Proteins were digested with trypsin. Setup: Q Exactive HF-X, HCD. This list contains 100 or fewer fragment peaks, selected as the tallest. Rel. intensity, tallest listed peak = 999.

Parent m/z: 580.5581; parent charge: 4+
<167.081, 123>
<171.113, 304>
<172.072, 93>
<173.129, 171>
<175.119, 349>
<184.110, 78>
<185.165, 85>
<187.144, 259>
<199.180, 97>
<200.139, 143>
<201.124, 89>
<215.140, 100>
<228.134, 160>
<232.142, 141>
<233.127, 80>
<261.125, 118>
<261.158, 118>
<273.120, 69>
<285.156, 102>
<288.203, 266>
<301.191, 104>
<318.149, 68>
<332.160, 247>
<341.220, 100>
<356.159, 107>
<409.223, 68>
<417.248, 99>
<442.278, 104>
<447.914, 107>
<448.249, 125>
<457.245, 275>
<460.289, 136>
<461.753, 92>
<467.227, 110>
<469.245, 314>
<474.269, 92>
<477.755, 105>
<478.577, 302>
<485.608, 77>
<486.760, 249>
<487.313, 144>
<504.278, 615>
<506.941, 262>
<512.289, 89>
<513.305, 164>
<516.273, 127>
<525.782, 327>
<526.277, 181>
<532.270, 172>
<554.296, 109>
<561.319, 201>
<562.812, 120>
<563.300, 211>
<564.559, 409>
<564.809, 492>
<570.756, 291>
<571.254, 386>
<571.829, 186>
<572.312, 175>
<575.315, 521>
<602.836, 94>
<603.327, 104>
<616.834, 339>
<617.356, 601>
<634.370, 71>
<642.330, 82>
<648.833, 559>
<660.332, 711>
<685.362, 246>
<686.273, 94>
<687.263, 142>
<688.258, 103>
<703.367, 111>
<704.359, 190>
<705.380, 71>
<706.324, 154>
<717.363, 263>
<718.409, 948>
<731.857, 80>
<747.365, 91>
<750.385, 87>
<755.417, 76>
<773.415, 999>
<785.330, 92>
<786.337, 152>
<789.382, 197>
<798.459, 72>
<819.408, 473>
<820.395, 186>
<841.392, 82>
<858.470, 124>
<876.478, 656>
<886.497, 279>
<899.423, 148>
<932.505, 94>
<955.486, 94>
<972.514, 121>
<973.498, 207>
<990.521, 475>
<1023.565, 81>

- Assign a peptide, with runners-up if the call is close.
  RRPQANQAQVM(+15.99)HIIGEIEGR
Match probability: 99%

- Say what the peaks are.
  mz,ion
773.415,y7
660.332,y6
648.833,b11^2+
575.315,b10^2+
564.809,parent-CH4SO^4+ isotope
564.559,parent-CH4SO^4+
175.119,y1
525.782,b9^2+
478.577,b12^3+
886.497,y8
457.245,y4-NH3
717.363,b12^2+
232.142,y2
516.273,b13^3+
955.486,y17^2+
474.269,y4
461.753,b8^2+
1023.565,y9

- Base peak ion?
  The peak at m/z 773.415 is assigned to y7, which represents the last 7 residues (IGEIEGR), charge 1+.